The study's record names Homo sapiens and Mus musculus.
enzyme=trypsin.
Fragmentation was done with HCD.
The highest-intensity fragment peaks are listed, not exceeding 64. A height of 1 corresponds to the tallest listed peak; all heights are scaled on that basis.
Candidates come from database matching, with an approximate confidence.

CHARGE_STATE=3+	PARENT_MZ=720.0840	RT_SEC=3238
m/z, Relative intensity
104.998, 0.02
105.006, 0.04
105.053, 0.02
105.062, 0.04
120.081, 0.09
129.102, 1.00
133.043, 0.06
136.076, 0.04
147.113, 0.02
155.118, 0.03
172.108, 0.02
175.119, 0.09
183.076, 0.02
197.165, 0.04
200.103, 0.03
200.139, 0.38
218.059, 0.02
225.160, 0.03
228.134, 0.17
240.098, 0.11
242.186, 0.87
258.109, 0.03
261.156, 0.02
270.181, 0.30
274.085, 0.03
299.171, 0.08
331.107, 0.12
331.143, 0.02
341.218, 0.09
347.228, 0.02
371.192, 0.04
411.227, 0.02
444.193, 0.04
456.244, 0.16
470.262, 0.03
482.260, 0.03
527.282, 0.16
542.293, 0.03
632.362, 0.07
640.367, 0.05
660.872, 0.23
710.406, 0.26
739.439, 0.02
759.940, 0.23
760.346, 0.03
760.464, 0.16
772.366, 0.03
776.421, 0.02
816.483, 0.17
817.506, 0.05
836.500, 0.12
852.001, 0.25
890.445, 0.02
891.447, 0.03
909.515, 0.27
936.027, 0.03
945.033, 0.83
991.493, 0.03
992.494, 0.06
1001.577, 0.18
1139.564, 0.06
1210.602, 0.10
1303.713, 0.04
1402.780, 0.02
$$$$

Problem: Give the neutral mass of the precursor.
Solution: Neutral mass: 2157.230 Da; formula: (m/z − 1.00728) × 3.

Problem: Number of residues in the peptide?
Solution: 21 residues in total.

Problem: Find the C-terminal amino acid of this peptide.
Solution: Arginine (R).

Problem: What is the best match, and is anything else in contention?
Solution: (+57.02)-VLADALVVGPSSRPPPGLSLR, probable, 85%; alternatively something else, unlikely, 15%

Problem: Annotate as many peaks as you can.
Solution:
| m/z | ion |
|---|---|
| 129.102 | a1 |
| 175.119 | y1 |
| 242.186 | a2 |
| 258.109 | ADA internal |
| 270.181 | b2 |
| 341.218 | b3 |
| 371.192 | LADA internal |
| 456.244 | b4 |
| 527.282 | b5 |
| 632.362 | y12^2+ |
| 640.367 | b6 |
| 660.872 | y13^2+ |
| 710.406 | b14^2+ |
| 739.439 | b7 |
| 759.940 | y15^2+ |
| 816.483 | y16^2+ |
| 836.500 | y8 |
| 852.001 | y17^2+ |
| 909.515 | y18^2+ |
| 936.027 | b19^2+ |
| 945.033 | y19^2+ |
| 1001.577 | y20^2+ |
| 1303.713 | y13-NH3 |
| 1402.780 | b14-NH3 |

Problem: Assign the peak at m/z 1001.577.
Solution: m/z 1001.577 is due to y20^2+, that is, the last 20 residues (LADALVVGPSSRPPPGLSLR), charge 2+.

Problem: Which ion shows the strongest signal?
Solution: The ion a1 accounts for m/z 129.102: the first residue (V), charge 1+, minus CO.

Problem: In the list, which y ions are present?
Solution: y1, y8, y12, y13, y15, y16, y17, y18, y19 and y20.

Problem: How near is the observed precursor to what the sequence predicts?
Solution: m/z calculated: 720.0829. Resulting error: +1.5 ppm.